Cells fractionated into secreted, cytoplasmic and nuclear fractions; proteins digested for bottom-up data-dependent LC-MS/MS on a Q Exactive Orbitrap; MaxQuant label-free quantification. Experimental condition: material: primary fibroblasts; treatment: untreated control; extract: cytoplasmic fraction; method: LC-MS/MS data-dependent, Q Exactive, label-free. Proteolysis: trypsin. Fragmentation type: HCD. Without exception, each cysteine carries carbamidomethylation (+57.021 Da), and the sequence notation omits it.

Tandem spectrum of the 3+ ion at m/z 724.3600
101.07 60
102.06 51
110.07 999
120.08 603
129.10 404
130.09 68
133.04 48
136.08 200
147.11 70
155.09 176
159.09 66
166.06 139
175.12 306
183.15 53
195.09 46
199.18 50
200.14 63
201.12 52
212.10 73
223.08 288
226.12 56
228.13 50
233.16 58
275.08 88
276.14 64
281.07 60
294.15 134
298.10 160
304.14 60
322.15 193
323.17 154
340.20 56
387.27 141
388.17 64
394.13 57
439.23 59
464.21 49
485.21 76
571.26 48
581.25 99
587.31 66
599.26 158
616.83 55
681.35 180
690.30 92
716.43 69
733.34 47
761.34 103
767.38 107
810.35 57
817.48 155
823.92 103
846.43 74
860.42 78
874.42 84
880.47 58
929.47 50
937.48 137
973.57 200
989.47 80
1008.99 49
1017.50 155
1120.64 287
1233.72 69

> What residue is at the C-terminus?
Arginine, R.

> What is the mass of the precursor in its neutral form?
Mass (neutral) 2170.058 Da, computed as (m/z − 1.00728) × 3.

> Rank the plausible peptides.
HCNLLGDELLECLSWRR
Confidence in the match: 90%

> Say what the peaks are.
mz,ion
102.06,immonium E
110.07,immonium H
133.04,immonium C(cam)
159.09,immonium W
175.12,y1
294.15,y4-NH3(2+)
298.10,b2
388.17,int. CNL
394.13,b3-H2O
439.23,y6(2+)
587.31,y4-NH3
616.83,y9(2+)
681.35,y10(2+)
767.38,y12(2+)
810.35,b7
823.92,y13(2+)
860.42,y6-NH3
880.47,y14(2+)
937.48,y15(2+)
989.47,y7-NH3
1008.99,y16-NH3(2+)
1017.50,y16(2+)

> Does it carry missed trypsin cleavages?
Cleavage was missed after R16, for a total of 1.

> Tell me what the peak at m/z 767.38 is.
What appears at m/z 767.38 is y12(2+), namely the last 12 residues (GDELLECLSWRR), charge 2+.

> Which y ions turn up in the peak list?
y1, y6, y9, y10, y12, y13, y14, y15 and y16.

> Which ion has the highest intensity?
Identity of m/z 110.07: immonium H - the immonium ion of histidine.